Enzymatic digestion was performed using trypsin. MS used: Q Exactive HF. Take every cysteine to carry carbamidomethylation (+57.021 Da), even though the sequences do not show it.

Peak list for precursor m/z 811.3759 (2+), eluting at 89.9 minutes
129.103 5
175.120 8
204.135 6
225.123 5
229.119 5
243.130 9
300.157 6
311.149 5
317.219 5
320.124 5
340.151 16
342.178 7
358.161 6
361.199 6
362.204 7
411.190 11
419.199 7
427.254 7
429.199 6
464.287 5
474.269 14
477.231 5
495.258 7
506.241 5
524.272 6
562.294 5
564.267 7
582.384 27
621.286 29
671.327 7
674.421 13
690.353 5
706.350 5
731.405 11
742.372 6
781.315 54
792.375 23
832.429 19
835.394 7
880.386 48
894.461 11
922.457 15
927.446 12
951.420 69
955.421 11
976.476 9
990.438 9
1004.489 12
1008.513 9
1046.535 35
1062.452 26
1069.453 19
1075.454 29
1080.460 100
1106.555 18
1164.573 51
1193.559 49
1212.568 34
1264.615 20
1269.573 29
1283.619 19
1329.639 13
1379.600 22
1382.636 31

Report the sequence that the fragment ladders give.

The neutral mass of the precursor (m/z 811.3759, 2+) is 1620.737 Da.

The y ions, taken from the C-terminus, build up from water plus a proton (19.018):
y2 204.135: +185.117 = a gap consistent with G + K
y4 362.204: +158.069 = a gap consistent with A + S, or G + T
y5 477.231: +115.027 = D
y6 564.267: +87.036 = S
y7 621.286: +57.019 = G
y8 781.315: +160.029 = C(+57.02)
y9 880.386: +99.071 = V
y10 951.420: +71.034 = A
y11 1080.460: +129.040 = E
y12 1193.559: +113.099 = L/I
Remaining mass between the last y ion and MH+: 428.19 = a gap of unknown composition

Here is the b series, read from the N-terminus and starting from a proton (1.007):
b2 243.130: +242.123 = a gap consistent with E + L/I, or K + N
b3 358.161: +115.031 = D
b4 429.199: +71.038 = A
b6 671.327: +242.128 = a gap consistent with E + L/I, or K + N
b7 742.372: +71.045 = A

So far the sequence reads [242.123 Da]DALEAVCGSD[158.069 Da][185.117 Da], with masses in place of the unread parts. I and L are not distinguished.

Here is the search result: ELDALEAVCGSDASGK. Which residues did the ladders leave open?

Gap 242.123 -> EL (242.127)
Gap 158.069 -> AS (158.069)
Gap 185.117 -> GK (185.116)
The whole peptide comes to 1620.730 Da, against 1620.737 measured.

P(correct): 0.99
Labelled peaks:
129.103  y1-H2O
204.135  y2
225.123  b2-H2O
229.119  internal LD
243.130  b2
300.157  internal LDA
340.151  b3-H2O
358.161  b3
362.204  y4
411.190  b4-H2O
429.199  b4
477.231  y5
524.272  b5-H2O
564.267  y6
621.286  y7
671.327  b6
742.372  b7
781.315  y8
880.386  y9
951.420  y10
1062.452  y11-H2O
1080.460  y11
1193.559  y12
1379.600  y14